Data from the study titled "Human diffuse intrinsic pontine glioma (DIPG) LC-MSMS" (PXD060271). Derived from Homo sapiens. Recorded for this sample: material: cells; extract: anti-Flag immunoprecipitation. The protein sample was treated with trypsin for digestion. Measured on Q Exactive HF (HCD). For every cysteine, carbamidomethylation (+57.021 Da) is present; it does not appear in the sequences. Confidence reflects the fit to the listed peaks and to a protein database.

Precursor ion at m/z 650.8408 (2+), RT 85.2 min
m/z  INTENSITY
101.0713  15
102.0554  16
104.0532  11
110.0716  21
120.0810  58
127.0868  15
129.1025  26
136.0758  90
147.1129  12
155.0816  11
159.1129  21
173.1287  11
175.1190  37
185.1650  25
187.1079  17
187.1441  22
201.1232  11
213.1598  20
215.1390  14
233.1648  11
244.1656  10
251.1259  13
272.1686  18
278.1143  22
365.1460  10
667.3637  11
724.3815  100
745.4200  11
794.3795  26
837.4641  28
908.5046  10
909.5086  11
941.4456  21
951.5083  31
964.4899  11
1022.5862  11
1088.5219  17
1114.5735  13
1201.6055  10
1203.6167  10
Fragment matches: 175.1190 y1 +R, 667.3637 y5, 724.3815 y6 +G, 837.4641 y7 +I, 951.5083 y8 +N, 1114.5735 y9 +Y, 1201.6055 y10 +S, 187.1079 b2 +VS, 159.1129 a2, 278.1143 YN internal, 365.1460 SYN internal, 104.0532 immonium M, 120.0810 immonium F, 136.0758 immonium Y
ID: VSYNIGTMFLR (99%)
PTMs: none | Chemical formula: C59H93N15O16S | Calculated mass: 1299.6645 Da | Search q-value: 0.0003 | Protein: Guanylate cyclase soluble subunit alpha-2 (GUCY1A2, P33402) | Precursor neutral mass: 1299.667 Da | Residues the ladder does not order: T7-L10